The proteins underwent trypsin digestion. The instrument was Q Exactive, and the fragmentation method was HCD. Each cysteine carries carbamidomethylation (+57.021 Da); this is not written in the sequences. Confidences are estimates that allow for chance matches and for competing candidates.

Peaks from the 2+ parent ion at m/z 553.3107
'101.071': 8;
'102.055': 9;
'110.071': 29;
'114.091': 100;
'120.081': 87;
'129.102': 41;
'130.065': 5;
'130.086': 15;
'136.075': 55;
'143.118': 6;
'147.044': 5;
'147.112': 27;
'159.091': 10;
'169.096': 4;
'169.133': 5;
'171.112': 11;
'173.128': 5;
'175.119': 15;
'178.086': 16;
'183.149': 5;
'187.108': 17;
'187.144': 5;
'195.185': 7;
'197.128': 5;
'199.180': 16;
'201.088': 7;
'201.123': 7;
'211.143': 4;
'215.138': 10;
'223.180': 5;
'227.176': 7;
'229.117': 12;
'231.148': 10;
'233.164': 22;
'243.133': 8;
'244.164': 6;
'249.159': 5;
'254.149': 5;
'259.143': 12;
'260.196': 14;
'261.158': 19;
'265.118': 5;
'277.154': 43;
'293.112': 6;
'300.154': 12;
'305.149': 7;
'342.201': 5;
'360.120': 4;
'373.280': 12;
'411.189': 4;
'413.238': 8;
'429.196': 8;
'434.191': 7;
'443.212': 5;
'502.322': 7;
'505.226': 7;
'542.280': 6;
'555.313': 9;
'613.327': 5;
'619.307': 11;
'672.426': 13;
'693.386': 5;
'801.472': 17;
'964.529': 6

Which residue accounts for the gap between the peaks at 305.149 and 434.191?
Spacing 129.042 -> glutamate (E), residue mass 129.043.

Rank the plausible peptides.
[Acetyl]-VYEAVELLK (0.90)

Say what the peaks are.
- y1, 147.112
- y2, 260.196
- y3, 373.280
- y4, 502.322
- y6, 672.426
- y7, 801.472
- y8, 964.529
- b2, 305.149
- b3, 434.191
- b4, 505.226
- y1-H2O, 129.102
- y1-NH3, 130.086
- a1, 114.091
- a2, 277.154
- internal EAV, 300.154
- internal VEL, 342.201
- internal AVEL, 413.238
- internal EAVE, 429.196
- Imm-E, 102.055
- Imm-Y, 136.075

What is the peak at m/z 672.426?
The ion y6 gives the peak at m/z 672.426; it corresponds to the last 6 residues (AVELLK), charge 1+.

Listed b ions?
b2, b3 and b4.

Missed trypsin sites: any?
There are none.

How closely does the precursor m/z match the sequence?
The error is +0.2 ppm, given a calculated m/z of 553.3106.